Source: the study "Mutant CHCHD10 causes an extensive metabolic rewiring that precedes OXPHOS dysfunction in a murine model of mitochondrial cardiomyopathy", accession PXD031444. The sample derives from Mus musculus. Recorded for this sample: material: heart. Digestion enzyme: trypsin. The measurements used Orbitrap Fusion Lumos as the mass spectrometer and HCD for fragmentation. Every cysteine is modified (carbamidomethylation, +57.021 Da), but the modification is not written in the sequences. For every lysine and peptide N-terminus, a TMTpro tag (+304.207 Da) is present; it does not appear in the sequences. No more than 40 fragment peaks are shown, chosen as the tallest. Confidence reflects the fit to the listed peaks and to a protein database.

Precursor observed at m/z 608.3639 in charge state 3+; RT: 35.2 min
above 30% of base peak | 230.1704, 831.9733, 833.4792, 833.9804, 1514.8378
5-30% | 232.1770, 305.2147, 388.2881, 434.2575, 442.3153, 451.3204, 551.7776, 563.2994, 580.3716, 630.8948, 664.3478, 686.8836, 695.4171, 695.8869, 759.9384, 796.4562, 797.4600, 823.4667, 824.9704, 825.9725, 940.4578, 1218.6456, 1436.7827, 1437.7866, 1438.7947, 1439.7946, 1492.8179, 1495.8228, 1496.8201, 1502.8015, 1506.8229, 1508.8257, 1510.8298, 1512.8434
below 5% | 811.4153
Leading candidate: EETFEKK (99%)
PTMs: only the fixed ones
Chemical formula: C64[13C]21H138N12[15N]6O24
Precursor error: +2.2 ppm
Intensity explained: 18%
Bonds covered: 6 of 6
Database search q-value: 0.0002
From protein: Myomesin-1 (Myom1, Q62234)
Protein's organism: Mus musculus
Neutral mass: 1822.070 Da
Fragment matches: 305.21 [tag ion], 434.26 [b1], 442.32 [y2++], 451.32 [y1], 563.30 [b2], 580.37 [y4++], 630.89 [y5++], 664.35 [b3], 686.88 [b6++], 695.42 [y6++], 811.42 [b4], 940.46 [b5]